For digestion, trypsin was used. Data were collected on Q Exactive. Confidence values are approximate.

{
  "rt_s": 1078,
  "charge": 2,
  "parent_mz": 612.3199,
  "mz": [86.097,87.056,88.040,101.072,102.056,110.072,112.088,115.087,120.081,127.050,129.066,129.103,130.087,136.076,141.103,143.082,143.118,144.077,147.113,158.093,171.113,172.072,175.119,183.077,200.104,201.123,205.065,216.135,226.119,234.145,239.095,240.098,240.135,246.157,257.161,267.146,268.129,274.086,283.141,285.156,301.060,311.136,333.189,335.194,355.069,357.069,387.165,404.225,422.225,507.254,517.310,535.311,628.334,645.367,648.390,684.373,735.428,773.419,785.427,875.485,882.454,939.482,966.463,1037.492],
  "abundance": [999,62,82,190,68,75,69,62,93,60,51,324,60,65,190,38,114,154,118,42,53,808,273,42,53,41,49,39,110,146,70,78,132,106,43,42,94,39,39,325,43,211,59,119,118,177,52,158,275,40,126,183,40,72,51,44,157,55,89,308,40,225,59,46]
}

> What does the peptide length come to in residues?
Peptide length = 12 residues.

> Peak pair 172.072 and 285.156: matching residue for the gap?
Difference 113.084, in line with leucine or isoleucine (L/I) (residue mass 113.084).

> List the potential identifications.
NGIGM[Oxidation]SILSTSK (99%)

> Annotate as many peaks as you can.
86.097 -> imm L/I | 87.056 -> a1 | 129.103 -> y1-18 | 130.087 -> y1-17 | 143.118 -> internal GI-28 | 144.077 -> a2 | 147.113 -> y1 | 171.113 -> internal GI | 172.072 -> b2 | 201.123 -> internal SI | 205.065 -> internal GM[Oxidation] | 216.135 -> y2-18 | 234.145 -> y2 | 257.161 -> a3 | 267.146 -> b3-18 | 268.129 -> b3-17 | 285.156 -> b3 | 335.194 -> y3 | 422.225 -> y4 | 535.311 -> y5 | 648.390 -> y6 | 735.428 -> y7 | 875.485 -> y9-64 | 882.454 -> y8 | 939.482 -> y9

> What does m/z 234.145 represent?
mz=234.145; ion=y2; description=the last 2 residues (SK), charge 1+